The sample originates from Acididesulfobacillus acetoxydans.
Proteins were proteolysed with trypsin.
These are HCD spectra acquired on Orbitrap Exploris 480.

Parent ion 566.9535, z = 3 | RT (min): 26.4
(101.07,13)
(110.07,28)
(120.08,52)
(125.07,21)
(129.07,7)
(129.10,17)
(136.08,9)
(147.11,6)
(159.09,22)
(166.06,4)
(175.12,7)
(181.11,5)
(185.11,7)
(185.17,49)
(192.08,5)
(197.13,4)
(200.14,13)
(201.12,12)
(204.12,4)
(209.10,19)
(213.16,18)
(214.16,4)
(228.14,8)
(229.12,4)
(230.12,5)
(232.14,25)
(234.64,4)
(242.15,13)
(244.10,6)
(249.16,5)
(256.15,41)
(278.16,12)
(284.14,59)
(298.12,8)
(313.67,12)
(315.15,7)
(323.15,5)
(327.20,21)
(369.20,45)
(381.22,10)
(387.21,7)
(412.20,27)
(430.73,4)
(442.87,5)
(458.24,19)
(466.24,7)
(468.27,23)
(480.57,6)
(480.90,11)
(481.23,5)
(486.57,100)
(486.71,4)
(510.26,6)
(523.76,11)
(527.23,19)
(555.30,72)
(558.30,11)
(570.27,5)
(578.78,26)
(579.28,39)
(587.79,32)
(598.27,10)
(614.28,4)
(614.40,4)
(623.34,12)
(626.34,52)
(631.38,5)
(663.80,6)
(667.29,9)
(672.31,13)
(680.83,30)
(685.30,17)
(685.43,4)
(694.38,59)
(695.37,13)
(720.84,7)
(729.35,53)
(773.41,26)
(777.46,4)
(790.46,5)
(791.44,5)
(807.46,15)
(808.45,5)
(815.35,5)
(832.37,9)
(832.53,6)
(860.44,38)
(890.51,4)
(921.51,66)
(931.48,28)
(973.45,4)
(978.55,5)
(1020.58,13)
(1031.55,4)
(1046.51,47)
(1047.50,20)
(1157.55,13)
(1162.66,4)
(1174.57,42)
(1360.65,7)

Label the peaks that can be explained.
{"101.07": "a2", "110.07": "imm(H)", "120.08": "imm(F)", "129.07": "b2", "159.09": "imm(W)", "175.12": "y1", "185.11": "y3 2+", "214.16": "a3", "232.14": "y2", "234.64": "y4 2+", "242.15": "b3", "244.10": "int QD", "256.15": "int PW-CO", "278.16": "y5 2+", "284.14": "int PW", "313.67": "y6 2+", "315.15": "int WQ", "369.20": "y3", "387.21": "y7 2+", "412.20": "int PWQ", "430.73": "y8 2+", "466.24": "y9 2+", "468.27": "y4", "486.57": "y13 3+", "523.76": "y10 2+", "527.23": "int PWQD", "555.30": "y5", "578.78": "y11-H2O 2+", "579.28": "y11-NH3 2+", "587.79": "y11 2+", "598.27": "int PWQDA", "626.34": "y6", "672.31": "y12-NH3 2+", "680.83": "y12 2+", "685.30": "int PWQDAS", "720.84": "y13-NH3 2+", "729.35": "y13 2+", "773.41": "y7", "860.44": "y8", "931.48": "y9", "1046.51": "y10", "1157.55": "y11-NH3", "1174.57": "y11", "1360.65": "y12"}

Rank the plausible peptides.
AGIPWQDASFASVHGR [99%]
Likely co-fragmented peptide: LVNIAIEAYK (2+), giving y1 147.11, b2 213.16, b3 327.20, y3 381.22, y4 510.26, y5 623.34, y6 694.38, y7 807.46, y8 921.51, y9 1020.58